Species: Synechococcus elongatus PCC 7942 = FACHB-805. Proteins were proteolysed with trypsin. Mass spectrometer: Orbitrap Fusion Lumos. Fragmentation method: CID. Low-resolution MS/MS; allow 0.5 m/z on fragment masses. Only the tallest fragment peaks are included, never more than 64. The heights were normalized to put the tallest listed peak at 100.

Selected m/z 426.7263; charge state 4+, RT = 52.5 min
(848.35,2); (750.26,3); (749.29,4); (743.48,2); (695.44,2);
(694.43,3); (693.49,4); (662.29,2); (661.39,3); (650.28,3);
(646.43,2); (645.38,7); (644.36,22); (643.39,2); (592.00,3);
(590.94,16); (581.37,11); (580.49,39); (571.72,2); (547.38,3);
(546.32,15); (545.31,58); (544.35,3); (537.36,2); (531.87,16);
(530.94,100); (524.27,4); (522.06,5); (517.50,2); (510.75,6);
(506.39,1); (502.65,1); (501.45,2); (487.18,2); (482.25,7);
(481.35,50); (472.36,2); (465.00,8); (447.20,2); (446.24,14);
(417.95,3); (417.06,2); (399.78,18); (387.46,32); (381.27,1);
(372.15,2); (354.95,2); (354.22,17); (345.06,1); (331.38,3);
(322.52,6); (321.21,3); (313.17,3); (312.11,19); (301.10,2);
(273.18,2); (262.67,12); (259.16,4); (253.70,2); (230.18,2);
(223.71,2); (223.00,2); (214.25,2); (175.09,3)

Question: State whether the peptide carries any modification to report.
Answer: Affirmative: a TMT 6/10/11-plex tag on the N-terminus.

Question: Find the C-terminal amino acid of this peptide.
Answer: Arginine (R)

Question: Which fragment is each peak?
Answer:
  175.09 y1
  262.67 y4²⁺
  312.11 y2
  354.22 y8³⁺
  387.46 y9³⁺
  399.78 y6²⁺
  446.24 b2
  447.20 b2 13C
  481.35 y7²⁺
  524.27 y4
  530.94 y8²⁺
  545.31 b3
  546.32 b3 13C
  580.49 y9²⁺
  590.94 b8²⁺
  643.39 y5-H2O
  644.36 b4
  645.38 b4 13C
  661.39 y5
  662.29 y5 13C
  743.48 b5

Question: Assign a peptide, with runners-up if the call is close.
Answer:
1) [TMT6plex]-ESVVVYHHPDHR [0.99]

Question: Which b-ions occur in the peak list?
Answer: b2, b3, b4, b5 and b8.

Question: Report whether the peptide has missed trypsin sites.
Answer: Missed cleavages: none.